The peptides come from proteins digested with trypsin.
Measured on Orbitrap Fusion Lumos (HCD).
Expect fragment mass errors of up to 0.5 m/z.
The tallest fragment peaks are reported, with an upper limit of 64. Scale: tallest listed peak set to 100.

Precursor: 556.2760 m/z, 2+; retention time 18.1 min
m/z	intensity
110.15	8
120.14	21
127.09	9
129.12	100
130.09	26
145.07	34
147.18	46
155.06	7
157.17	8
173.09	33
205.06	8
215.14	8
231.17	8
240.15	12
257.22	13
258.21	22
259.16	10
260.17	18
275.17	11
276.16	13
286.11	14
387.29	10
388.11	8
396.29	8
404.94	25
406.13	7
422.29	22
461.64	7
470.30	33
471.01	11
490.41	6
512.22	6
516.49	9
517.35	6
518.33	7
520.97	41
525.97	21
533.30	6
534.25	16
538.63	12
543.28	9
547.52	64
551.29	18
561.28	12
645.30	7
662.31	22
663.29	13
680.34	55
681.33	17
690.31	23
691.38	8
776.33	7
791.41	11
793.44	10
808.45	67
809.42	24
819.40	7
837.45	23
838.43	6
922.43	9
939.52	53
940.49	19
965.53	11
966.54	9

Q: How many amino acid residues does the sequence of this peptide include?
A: Its length is 9 residues.

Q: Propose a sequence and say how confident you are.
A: ATMKEEFQK
Probability correct: 0.99

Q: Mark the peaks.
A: y1-H2O at 129.12, y6 at 808.45, precursor-H2O²⁺ at 547.52, y5 at 680.34, y7 at 939.52, y1 at 147.18, y8²⁺ at 520.97, a2 at 145.07, y7²⁺ at 470.30, b2 at 173.09, y6²⁺ at 404.94, y6 13C at 809.42, b7 at 837.45, b6 at 690.31, y3 at 422.29, y2-NH3 at 258.21, y5-H2O or a6 at 662.31, immonium F at 120.14, y7 13C at 940.49, y4 at 551.29, y5 13C at 681.33, y4-NH3 at 534.25, b3-H2O at 286.11, a3 at 276.16, y2-H2O at 257.22, b5 at 561.28, y2 at 275.17, y6-NH3 at 791.41, b8 at 965.53, y7-NH3 at 922.43, b5-H2O at 543.28, b6 13C at 691.38, b7-H2O at 819.40, b2-H2O at 155.06, b7 13C at 838.43

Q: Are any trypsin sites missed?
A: It contains 1, located after K4.